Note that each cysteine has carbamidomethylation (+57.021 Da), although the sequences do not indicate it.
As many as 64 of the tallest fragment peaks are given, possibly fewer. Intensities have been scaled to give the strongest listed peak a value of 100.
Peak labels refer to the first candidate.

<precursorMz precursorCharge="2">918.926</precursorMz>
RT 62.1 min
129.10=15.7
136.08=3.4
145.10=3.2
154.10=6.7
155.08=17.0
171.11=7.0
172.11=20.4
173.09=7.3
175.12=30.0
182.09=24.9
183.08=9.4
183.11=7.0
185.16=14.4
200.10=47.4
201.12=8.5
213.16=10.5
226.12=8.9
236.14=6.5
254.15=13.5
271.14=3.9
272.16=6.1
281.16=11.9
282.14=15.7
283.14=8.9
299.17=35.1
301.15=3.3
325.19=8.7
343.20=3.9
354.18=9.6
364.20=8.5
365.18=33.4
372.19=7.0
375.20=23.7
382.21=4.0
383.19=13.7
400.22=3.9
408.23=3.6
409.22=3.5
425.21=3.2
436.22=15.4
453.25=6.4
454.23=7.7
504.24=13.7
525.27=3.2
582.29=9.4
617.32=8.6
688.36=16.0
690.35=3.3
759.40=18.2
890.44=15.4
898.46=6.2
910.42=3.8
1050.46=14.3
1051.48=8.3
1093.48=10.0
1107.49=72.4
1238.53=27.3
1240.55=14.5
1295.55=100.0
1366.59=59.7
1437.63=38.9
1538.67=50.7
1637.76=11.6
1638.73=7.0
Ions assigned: 145.10 = TA-CO internal, 155.08 = TA-H2O internal, 171.11 = AV internal, 172.11 = a2, 173.09 = TA internal, 175.12 = y1, 182.09 = b2-H2O, 183.08 = b2-NH3, 183.11 = VT-H2O internal, 200.10 = b2, 201.12 = VT internal, 254.15 = AVT-H2O internal, 272.16 = AVT internal, 281.16 = b3-H2O, 282.14 = b3-NH3, 299.17 = b3, 301.15 = TAAG internal, 343.20 = AVTA internal, 375.20 = y3, 382.21 = b4-H2O, 383.19 = b4-NH3, 400.22 = b4, 453.25 = b5-H2O, 454.23 = b5-NH3, 504.24 = y4, 582.29 = b7-NH3, 617.32 = y5, 688.36 = y6, 759.40 = y7, 890.44 = y8, 1050.46 = y9, 1107.49 = y10, 1238.53 = y11, 1295.55 = y12, 1366.59 = y13, 1437.63 = y14, 1538.67 = y15
Possible identities:
1. QAVTAAGMGCMAALEAER (prob. 99%)
Mods: only the fixed ones
Chemical formula: C73H125N23O26S3
Monoisotopic mass: 1835.8328 Da
Explained intensity: 76%
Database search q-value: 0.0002
Precursor neutral mass: 1835.837 Da
Stretches of unproven order: Q1-A2, A16-E17

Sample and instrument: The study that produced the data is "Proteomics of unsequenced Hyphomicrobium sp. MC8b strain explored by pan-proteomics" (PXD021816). The sample originates from Hyphomicrobium sp. MC8b. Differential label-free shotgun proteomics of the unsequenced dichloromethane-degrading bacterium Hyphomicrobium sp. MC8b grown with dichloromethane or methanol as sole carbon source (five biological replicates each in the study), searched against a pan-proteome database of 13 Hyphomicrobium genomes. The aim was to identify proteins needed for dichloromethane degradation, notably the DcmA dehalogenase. Sample details: strain: MC8b; material: cells; medium: mineral minimal medium; time: exponential phase; genome: PRJEB40967. Peptides were produced with trypsin as the protease. MS used: Q Exactive HF.